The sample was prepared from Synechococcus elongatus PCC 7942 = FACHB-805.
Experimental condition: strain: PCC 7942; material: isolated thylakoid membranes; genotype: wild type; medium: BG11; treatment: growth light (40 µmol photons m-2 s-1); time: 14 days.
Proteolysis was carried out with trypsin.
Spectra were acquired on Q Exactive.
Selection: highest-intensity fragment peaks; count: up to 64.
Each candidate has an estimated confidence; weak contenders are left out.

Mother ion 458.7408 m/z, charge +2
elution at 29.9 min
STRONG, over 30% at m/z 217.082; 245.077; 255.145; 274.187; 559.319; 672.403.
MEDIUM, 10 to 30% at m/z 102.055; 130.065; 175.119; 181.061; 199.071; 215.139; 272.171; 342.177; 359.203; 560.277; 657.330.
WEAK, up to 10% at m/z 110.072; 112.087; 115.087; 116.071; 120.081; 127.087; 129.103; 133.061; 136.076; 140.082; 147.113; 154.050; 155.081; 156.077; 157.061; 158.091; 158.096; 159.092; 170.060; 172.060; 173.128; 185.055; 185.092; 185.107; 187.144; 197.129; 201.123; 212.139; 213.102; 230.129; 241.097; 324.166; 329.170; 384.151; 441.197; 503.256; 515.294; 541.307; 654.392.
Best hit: DEITVSPR (secure, 99%)
PTMs: none
Elemental formula: C38H65N11O15
Monoisotopic mass: 915.4662 Da
Precursor error: +1.0 ppm
Share of listed intensity explained: 65%
Bonds covered: 5 of 7
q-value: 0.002
Species: Synechococcus sp.
Precursor neutral mass: 915.467 Da
Specificity: one end was not made by the enzyme
Identified fragments: 559.319 = y5 | 217.082 = a2 | 245.077 = b2 | 672.403 = y6 | 255.145 = y2-NH3 | 359.203 = y3 | 175.119 = y1 | 342.177 = y3-NH3 | 272.171 = y2 | 102.055 = imm E | 215.139 = internal IT | 197.129 = internal IT-H2O | 173.128 = internal TV-CO | 187.144 = internal IT-CO | 112.087 = imm R-NH3 | 541.307 = y5-H2O | 441.197 = b4-H2O | 158.091 = y1-NH3 | 654.392 = y6-H2O | 201.123 = internal TV | 185.092 = internal SP